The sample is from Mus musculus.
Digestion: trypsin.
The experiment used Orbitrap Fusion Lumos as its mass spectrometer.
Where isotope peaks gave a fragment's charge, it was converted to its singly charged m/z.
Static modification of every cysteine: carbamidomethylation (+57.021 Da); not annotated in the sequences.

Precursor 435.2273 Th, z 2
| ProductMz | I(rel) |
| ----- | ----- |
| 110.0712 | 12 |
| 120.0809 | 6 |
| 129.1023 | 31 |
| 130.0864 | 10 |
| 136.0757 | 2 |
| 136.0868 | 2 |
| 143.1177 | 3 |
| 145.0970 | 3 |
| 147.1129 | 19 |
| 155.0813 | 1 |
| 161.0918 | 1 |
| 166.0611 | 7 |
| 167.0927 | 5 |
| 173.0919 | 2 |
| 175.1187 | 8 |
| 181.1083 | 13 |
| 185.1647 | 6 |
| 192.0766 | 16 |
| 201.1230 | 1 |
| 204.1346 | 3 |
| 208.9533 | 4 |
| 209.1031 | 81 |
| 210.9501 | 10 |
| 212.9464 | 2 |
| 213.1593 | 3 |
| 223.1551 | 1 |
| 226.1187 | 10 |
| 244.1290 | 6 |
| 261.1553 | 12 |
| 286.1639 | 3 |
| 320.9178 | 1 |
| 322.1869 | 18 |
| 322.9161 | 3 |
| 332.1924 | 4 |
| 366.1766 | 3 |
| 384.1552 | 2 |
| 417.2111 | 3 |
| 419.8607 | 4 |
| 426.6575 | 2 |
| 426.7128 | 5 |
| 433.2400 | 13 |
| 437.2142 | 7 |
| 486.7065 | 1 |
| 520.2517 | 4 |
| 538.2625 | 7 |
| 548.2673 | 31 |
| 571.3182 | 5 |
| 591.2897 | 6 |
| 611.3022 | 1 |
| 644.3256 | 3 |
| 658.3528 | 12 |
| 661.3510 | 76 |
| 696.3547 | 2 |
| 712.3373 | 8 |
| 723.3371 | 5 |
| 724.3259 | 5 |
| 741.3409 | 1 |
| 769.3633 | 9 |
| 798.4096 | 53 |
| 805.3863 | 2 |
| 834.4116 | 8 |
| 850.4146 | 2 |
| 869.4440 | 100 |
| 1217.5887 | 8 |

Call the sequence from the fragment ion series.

The uncharged mass of the precursor at m/z 435.2273 (2+) is 868.440 Da.

y series (read from the C-terminus; start 19.018, water plus a proton):
y1 147.1129: +128.0951 = K
y2 261.1553: +114.0424 = N
y3 332.1924: +71.0371 = A
y4 433.2400: +101.0476 = T
y5 548.2673: +115.0273 = D
y6 661.3510: +113.0837 = L/I
y7 798.4096: +137.0586 = H
How far from the last y ion to MH+? 71.04 = A

b series, read from the N-terminus, starting from a proton (1.007):
b2 209.1031: +208.0958 = a gap that could be A + H
b3 322.1869: +113.0838 = L/I
b4 437.2142: +115.0273 = D
b5 538.2625: +101.0483 = T
b7 723.3371: +185.0746 = a gap that could be A + N, or G + Q
Interval from the last b ion to the full peptide (MH+ less H2O): 128.10 = K

The matching sequence is AHIDTANK, which has a calculated mass of 868.440 Da. The steps do not tell L from I, so the letters chosen there are not shown by the ladders.

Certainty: very high
Fragment matches: 869.4440 -> prec, 209.1031 -> b2, 661.3510 -> y6, 798.4096 -> y7, 129.1023 -> y1-H2O, 548.2673 -> y5, 147.1129 -> y1, 322.1869 -> b3, 181.1083 -> a2, 433.2400 -> y4, 261.1553 -> y2, 110.0712 -> immonium H, 130.0864 -> y1-NH3, 437.2142 -> b4, 538.2625 -> b5, 591.2897 -> b6-H2O, 244.1290 -> y2-NH3, 723.3371 -> b7, 426.7128 -> prec-NH3 2+, 332.1924 -> y3, 520.2517 -> b5-H2O, 644.3256 -> y6-NH3, 366.1766 -> int HID, 145.0970 -> int TA-CO, 173.0919 -> int TA, 155.0813 -> int TA-H2O